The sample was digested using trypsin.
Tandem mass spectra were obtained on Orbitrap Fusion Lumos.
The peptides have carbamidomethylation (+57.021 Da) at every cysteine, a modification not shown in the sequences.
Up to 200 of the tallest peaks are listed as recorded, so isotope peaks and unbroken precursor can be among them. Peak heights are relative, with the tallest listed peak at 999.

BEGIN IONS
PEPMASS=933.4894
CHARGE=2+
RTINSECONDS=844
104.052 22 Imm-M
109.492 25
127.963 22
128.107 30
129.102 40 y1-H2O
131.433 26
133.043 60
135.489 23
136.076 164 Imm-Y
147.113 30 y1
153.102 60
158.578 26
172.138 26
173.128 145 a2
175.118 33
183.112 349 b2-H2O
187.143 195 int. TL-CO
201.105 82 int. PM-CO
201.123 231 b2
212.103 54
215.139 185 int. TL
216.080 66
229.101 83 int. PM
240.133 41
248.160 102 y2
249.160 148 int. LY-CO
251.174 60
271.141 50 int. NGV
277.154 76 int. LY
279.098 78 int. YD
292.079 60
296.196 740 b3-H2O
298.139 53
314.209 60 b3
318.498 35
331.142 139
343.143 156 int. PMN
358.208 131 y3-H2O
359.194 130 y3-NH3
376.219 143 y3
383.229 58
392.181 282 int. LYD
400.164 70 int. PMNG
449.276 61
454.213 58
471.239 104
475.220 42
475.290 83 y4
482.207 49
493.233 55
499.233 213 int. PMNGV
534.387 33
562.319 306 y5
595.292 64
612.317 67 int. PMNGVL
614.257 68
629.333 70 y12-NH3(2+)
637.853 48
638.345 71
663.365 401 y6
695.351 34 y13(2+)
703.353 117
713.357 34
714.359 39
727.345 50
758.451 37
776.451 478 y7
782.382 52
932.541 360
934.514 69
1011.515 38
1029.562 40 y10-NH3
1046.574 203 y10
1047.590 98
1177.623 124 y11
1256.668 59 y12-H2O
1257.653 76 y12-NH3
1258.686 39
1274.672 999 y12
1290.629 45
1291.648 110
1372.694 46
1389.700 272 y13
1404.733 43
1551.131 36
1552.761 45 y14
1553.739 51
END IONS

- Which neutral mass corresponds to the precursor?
  With 1.00728 as the proton mass, (m/z − 1.00728) × 2 = 1864.964 Da.

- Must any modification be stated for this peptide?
  No, nothing to report.

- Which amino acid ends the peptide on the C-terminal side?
  Lysine (K).

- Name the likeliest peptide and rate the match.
  VTLYDPMNGVLTSVQTK (99%)

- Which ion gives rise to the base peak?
  It is y12 at m/z 1274.672: the last 12 residues (PMNGVLTSVQTK), charge 1+.

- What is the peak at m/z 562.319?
  Ion y5 is the peak at m/z 562.319: the last 5 residues (SVQTK), charge 1+.

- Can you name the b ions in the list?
  b2 and b3.